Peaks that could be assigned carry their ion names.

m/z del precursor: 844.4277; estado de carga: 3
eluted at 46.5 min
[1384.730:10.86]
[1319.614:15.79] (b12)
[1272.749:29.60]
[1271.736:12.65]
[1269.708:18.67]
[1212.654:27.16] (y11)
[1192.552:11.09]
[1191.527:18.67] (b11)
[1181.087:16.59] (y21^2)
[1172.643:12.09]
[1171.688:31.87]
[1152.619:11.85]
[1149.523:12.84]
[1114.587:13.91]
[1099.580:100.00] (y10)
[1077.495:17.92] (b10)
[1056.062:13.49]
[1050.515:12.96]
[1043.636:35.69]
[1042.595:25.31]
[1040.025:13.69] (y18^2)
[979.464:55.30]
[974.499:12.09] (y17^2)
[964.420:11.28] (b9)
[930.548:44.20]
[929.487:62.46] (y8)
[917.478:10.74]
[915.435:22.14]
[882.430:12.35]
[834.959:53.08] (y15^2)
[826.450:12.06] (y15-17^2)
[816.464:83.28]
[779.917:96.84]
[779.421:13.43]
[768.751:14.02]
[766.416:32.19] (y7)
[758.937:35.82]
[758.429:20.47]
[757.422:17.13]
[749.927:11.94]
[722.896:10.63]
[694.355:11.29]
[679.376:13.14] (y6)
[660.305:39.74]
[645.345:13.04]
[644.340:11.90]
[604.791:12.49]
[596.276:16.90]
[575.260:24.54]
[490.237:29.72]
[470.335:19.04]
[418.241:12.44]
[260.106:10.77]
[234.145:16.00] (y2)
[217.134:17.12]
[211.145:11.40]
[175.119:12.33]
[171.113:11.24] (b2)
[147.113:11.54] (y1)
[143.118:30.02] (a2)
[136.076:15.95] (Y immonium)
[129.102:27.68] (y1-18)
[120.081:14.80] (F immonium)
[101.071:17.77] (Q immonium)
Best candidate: GIGPQMEQTLNQIGIYSFAQVSK and a sodium ion in place of a proton (+21.982 Da), position not fixed by the fragments (fairly high)
Source protein: Polysulphide reductase NrfD (Celly_1858, F0RCI4)
Taxon: Cellulophaga lytica

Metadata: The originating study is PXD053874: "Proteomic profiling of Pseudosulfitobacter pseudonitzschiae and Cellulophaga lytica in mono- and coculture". Organisms in this study: Cellulophaga lytica and Pseudosulfitobacter pseudonitzschiae. Recorded for this sample: material: cells from agar colonies; medium: RMAR agar (1.2% agar). The digestion used trypsin. Instrument used: Orbitrap Exploris 480. Fragmentation used: HCD.